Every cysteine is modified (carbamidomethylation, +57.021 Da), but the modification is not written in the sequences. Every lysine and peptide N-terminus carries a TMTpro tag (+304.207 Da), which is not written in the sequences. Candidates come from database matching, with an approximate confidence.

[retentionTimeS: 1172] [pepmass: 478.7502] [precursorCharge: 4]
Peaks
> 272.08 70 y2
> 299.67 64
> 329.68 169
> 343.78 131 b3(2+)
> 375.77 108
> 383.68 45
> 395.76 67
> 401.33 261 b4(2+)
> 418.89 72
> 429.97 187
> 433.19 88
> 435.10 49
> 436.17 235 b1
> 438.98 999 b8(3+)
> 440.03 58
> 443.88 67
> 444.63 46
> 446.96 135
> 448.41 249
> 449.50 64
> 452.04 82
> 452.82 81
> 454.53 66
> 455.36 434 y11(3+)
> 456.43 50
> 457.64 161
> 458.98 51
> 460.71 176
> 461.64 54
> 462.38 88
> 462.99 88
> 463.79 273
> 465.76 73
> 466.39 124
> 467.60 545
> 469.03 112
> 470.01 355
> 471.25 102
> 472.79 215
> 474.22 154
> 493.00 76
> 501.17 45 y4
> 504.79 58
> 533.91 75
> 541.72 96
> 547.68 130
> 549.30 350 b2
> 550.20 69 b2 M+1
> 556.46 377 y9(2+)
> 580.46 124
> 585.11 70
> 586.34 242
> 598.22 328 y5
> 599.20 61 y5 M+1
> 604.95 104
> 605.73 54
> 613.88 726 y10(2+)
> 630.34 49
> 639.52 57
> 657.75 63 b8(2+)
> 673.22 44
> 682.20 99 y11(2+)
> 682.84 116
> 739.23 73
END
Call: MLHDNRNEPTQPR - almost certain, 99%
Mods: only the fixed ones | Elemental formula: C73[13C]7H131N25[15N]2O25S | Calculated monoisotopic mass: 1910.9706 Da | Precursor error: +0.6 ppm | Cleavages seen: 7 of 12 | Protein match: PDZ and LIM domain protein 3 (PDLIM3, Q53GG5) | Residues the ladder does not order: N5-E8, T10-Q11, P12-R13

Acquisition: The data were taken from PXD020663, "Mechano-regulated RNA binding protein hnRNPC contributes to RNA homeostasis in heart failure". organism=Homo sapiens. The proteins underwent trypsin digestion. Which instrument and fragmentation? Orbitrap Fusion Lumos and CID. Fragments were measured at unit resolution, so match them within 0.5 m/z.